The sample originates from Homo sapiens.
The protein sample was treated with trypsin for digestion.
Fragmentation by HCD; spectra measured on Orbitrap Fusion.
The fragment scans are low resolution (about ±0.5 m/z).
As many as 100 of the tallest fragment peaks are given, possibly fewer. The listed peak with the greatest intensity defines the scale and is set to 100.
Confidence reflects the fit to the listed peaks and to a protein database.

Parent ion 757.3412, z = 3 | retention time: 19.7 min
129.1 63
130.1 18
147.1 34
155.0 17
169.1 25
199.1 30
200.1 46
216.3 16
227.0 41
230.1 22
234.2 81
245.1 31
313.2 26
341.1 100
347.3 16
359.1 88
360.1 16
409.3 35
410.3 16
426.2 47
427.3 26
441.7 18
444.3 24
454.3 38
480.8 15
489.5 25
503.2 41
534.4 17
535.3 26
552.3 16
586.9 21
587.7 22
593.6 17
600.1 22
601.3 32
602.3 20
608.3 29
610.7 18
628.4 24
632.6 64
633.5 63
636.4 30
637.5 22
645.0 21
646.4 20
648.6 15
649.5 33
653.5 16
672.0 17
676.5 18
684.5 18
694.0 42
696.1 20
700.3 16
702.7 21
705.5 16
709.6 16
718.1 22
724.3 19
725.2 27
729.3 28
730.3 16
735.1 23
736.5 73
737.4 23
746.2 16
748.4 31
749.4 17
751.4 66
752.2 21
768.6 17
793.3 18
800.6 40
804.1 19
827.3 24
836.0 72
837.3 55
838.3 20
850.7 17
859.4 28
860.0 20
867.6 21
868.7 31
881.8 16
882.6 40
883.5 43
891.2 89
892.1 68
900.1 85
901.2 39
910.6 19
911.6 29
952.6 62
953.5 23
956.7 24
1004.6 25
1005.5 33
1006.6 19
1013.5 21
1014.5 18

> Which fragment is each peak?
y1+ = 147.1, y2+ = 234.2, y3+ = 347.3, y5+ = 535.3, y6+ = 649.5, y9+ = 952.6, y12++ = 672.0, y14++ = 800.6, y15++ = 836.0, y16++ = 900.1, y17++ = 956.7, y18++ = 1013.5, b2+ = 245.1, b3+ = 359.1, b15++ = 868.7, y1-H2O+ = 129.1, y7+ or y13++ = 736.5, parent-H2O+++ = 751.4, b3+ isotope = 360.1, y9+ isotope = 953.5

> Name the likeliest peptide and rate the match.
EDNIQAKEENM[Oxidation]DTSNTSISK
Chance of being right: 99%

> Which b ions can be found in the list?
b2, b3 and b15.